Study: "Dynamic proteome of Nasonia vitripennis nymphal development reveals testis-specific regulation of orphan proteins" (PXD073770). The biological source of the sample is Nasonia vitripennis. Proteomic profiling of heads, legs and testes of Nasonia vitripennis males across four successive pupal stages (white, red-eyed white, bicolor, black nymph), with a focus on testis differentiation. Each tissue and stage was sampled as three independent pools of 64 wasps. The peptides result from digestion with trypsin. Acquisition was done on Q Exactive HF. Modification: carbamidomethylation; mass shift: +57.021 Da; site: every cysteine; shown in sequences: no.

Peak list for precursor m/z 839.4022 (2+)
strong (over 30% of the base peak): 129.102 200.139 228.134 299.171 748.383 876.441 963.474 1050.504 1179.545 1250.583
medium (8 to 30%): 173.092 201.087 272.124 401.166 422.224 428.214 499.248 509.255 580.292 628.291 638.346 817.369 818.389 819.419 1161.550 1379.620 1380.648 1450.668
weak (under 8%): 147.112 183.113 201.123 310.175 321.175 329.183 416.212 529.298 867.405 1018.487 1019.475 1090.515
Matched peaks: y_1-18 (129.102), y_1 (147.112), AE-28 internal (173.092), a_2 (200.139), AE internal (201.087), b_2 (228.134), AEA internal (272.124), b_3 (299.171), y_3 (321.175), AEAE internal (401.166), y_4 (422.224), b_4 (428.214), b_5 (499.248), y_5 (509.255), y_6 (580.292), b_6 (628.291), y_8 (748.383), y_9 (819.419), y_10 (876.441), y_11 (963.474), y_12 (1050.504), y_13 (1179.545), y_14 (1250.583), y_15 (1379.620), y_16 (1450.668)
Leading candidate: NIAEAESSGAPAASTSSK
Match confidence: secure, 99%
Could also be: n/a
Modifications: none | Molecular formula: C67H112N20O30 | Monoisotopic mass: 1676.7853 Da | Mass error: +2.7 ppm | Intensity explained: 85% | Residues the ladder does not order: N1-I2, P11-A12